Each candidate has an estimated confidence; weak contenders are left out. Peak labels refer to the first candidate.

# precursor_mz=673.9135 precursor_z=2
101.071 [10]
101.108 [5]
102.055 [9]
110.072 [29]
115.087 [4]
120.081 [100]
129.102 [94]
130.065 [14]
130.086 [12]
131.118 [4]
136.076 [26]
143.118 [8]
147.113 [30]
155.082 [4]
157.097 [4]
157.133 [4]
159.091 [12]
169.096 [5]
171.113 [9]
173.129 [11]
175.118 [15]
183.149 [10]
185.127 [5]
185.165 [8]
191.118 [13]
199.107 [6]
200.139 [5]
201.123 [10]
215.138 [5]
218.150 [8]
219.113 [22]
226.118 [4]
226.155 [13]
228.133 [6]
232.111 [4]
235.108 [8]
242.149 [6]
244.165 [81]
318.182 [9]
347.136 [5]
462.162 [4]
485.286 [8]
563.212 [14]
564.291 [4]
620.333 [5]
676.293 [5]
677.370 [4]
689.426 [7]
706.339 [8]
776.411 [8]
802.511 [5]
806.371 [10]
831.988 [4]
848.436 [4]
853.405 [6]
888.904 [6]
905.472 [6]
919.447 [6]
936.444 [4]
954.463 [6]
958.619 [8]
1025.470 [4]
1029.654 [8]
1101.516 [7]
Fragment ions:
147.113  y1 +K
218.150  y2 +A
689.426  y6
802.511  y7 +L
958.619  y9 +GV
1029.654  y10 +A
219.113  b2 +AF
318.182  b3 +V
129.102  y1-H2O
130.086  y1-NH3
200.139  y2-H2O
201.123  y2-NH3
191.118  a2
228.133  VAG internal
101.108  K immonium
120.081  F immonium
Proposed sequence: AFVAGVLPFKVAK
Match probability: 99%
Molecular formula: C67H107N15O14
Theoretical neutral mass: 1345.8122 Da
Backbone bonds with an ion: 7 of 12
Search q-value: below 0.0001
Protein match: RNA 3'-terminal phosphate cyclase (RTCA, O00442)
Taxon: Homo sapiens
Measured neutral mass: 1345.812 Da
Order not fixed by the main ion series: A1-F2, G5-V6, P8-V11

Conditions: The sample was obtained from Homo sapiens. Conditions of this sample: strain: HEK293; material: cell lysate; extract: GFP-Trap affinity pull-down. The digesting enzyme was trypsin. Spectra from Q Exactive HF-X, fragmentation method HCD.